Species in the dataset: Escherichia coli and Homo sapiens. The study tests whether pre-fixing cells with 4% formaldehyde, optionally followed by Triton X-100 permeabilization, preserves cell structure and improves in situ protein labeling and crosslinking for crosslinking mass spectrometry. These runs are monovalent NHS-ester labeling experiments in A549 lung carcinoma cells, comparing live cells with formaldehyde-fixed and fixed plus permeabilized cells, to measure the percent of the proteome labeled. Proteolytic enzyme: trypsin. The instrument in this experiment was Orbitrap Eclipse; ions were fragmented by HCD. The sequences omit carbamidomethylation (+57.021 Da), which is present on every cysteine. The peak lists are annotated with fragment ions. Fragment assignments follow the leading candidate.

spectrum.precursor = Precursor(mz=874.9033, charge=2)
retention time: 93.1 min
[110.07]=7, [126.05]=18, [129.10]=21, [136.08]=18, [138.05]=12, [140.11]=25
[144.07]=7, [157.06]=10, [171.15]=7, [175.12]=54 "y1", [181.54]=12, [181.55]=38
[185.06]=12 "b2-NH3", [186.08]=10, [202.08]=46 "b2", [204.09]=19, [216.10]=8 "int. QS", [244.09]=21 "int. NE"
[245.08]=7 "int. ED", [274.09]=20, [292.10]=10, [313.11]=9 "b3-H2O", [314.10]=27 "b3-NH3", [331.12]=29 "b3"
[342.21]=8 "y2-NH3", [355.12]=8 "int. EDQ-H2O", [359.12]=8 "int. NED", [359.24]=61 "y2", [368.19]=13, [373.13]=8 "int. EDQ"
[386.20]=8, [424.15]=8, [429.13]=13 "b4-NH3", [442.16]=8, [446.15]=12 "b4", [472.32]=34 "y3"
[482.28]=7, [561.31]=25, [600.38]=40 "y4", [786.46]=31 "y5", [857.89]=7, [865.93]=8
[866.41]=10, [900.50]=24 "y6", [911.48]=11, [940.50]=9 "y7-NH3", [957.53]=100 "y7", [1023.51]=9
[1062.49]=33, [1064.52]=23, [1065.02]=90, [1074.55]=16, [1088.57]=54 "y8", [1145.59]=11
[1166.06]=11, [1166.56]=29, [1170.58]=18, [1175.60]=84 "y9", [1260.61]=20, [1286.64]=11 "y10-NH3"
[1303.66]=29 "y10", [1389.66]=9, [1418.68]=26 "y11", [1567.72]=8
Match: SNEDQSMGNWQIK[Propionyl]R (prob. 90%)
Precursor error: -1.6 ppm; Matched intensity: 56%; Protein's organism: Homo sapiens; Measured neutral mass: 1747.792 Da; Stretches of unproven order: S1-N2